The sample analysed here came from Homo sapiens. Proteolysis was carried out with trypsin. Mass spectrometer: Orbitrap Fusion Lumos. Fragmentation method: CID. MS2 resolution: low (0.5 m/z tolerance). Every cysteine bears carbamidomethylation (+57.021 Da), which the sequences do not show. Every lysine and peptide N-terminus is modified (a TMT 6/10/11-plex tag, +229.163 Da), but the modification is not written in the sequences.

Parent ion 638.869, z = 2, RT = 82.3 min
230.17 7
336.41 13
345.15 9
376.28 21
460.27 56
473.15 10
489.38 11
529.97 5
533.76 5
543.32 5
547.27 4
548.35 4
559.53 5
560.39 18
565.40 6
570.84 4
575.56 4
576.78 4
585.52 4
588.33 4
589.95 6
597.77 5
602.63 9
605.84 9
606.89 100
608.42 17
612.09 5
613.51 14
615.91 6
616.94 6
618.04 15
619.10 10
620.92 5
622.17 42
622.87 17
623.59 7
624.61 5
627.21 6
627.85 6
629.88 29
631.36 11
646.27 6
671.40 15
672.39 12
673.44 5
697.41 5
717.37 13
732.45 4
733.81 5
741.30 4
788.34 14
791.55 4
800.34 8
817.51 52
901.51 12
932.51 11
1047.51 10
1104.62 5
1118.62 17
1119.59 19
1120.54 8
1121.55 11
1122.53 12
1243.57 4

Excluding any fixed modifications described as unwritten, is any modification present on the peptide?
The answer is no.

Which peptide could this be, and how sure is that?
DDWAALK
Assignment confidence: 0.99

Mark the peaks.
376.28 y1 | 489.38 y2 | 560.39 y3 | 631.36 y4 | 817.51 y5 | 932.51 y6 | 345.15 b1 | 460.27 b2 | 646.27 b3 | 717.37 b4 | 788.34 b5 | 901.51 b6 | 543.32 y3-NH3 | 629.88 precursor-H2O++

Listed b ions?
b1, b2, b3, b4, b5 and b6.